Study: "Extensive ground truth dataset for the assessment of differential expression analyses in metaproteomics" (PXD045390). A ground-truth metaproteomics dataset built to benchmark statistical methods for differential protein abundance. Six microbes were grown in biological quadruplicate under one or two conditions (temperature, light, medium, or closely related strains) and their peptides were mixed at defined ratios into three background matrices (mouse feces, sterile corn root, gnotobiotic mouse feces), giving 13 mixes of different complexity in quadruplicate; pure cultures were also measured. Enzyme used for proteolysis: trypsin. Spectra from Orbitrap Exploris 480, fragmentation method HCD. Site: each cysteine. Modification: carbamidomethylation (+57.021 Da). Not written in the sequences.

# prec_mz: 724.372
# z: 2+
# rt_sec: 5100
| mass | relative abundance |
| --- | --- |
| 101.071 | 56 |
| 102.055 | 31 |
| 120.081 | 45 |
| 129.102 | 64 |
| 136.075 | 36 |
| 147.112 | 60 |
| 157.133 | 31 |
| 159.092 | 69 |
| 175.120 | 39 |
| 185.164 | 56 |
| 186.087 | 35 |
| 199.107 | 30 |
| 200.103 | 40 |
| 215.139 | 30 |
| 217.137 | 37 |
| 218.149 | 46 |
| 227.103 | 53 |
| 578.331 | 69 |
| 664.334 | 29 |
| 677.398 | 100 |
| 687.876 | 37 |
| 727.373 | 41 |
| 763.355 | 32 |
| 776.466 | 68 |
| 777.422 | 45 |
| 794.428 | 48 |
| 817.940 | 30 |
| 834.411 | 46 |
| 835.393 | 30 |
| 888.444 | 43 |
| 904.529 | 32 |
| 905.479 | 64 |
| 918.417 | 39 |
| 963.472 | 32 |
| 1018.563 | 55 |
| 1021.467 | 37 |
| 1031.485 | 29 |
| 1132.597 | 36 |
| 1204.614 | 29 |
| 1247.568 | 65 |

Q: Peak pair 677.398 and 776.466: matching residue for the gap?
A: Taking the difference yields 99.068, in agreement with valine (V), residue mass 99.068.

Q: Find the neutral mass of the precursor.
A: M = (m/z − 1.00728) × 2 = 1446.729 Da.

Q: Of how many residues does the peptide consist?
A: The peptide is 13 residues long.

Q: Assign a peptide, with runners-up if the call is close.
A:
* VSENNQVVFNVAK (90%)

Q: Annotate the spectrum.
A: 101.071 -> Imm-Q, 102.055 -> Imm-E, 120.081 -> Imm-F, 129.102 -> y(1)-H2O, 147.112 -> y(1), 218.149 -> y(2), 578.331 -> y(5), 677.398 -> y(6), 776.466 -> y(7), 904.529 -> y(8), 1018.563 -> y(9), 1132.597 -> y(10)

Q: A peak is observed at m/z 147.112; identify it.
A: At m/z 147.112 the ion is y(1), which denotes the last residue (K), charge 1+.